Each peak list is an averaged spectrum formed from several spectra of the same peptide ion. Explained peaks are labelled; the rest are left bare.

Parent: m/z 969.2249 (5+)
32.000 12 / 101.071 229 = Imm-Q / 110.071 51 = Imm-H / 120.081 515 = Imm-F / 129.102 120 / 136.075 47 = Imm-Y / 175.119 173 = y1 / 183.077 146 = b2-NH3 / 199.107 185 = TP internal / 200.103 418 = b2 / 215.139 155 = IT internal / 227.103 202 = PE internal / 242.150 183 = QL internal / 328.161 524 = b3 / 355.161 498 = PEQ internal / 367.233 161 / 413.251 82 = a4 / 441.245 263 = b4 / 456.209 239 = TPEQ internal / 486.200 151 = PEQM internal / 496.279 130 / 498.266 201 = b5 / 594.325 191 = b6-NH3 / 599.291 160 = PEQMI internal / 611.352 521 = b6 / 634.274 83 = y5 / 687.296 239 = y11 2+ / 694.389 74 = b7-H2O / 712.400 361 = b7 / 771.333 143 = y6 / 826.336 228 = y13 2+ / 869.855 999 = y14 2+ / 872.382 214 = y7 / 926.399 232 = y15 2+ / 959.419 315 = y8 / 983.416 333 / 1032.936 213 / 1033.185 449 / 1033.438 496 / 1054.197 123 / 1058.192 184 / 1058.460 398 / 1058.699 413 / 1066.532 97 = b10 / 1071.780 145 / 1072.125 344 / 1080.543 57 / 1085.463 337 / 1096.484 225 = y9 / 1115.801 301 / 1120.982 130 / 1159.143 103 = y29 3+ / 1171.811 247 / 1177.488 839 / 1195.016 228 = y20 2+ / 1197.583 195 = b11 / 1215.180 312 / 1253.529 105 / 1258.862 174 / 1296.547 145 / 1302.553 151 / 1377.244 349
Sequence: AQQLGITPEQMIGEMSQEHQ[Deamidated]TDFAGFN[Deamidated]ISYDNYHSTHSEENR, doubtful, 30% or AQQLGITPEQMIGEMSQ[Deamidated]EHQTDFAGFN[Deamidated]ISYDNYHSTHSEENR, doubtful, 30% or AQQLGITPEQMIGEMSQ[Deamidated]EHQ[Deamidated]TDFAGFNISYDNYHSTHSEENR, doubtful, 25%
Protein match: Methionine--tRNA ligase (metG, P00959) | Location: 63-104

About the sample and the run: This sample is of Escherichia coli origin. Fragment ions were generated by HCD.